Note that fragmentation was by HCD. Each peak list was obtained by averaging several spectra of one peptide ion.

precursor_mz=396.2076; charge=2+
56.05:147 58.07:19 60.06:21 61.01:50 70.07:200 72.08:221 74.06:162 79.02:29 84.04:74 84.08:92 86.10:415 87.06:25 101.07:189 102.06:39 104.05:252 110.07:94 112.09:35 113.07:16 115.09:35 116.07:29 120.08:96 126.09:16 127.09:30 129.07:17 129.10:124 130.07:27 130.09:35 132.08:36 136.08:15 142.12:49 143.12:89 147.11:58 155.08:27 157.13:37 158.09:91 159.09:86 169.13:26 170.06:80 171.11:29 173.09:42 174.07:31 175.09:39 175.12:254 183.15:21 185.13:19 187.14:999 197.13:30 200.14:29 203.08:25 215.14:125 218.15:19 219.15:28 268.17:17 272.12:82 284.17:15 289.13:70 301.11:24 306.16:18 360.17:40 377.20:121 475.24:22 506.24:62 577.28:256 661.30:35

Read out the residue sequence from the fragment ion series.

Precursor m/z 396.2076, charge 2+, neutral mass 790.401 Da.

We read the y series from the C-terminus, starting from water plus a proton (19.018):
y1 175.12: +156.10 = R
y2 306.16: +131.04 = M
y3 377.20: +71.04 = A
y4 506.24: +129.04 = E
y5 577.28: +71.04 = A
From the final y ion to the whole peptide (MH+): 214.13 = a gap that fits L/I + T (order open)

From these steps alone: (214.13 Da)AEAMR.

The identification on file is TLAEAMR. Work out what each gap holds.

214.13 = TL (calculated 214.132)
Peptide mass: 790.401 Da (calculated).

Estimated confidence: 95%
Not ruled out: LTAEMAR, probability 5%
Peak labels (top candidate):
74.06	a(1)
84.04	Imm-E-H2O
86.10	Imm-L/I
102.06	Imm-E
104.05	Imm-M
112.09	Imm-R-NH3
157.13	int(LA-CO)
158.09	y(1)-NH3
175.09	int(AM-CO)
175.12	y(1)
185.13	int(LA)
187.14	a(2)
197.13	b(2)-H2O
203.08	int(AM)
215.14	b(2)
268.17	b(3)-H2O
272.12	int(AEA)
306.16	y(2)
360.17	y(3)-NH3
377.20	y(3)
506.24	y(4)
577.28	y(5)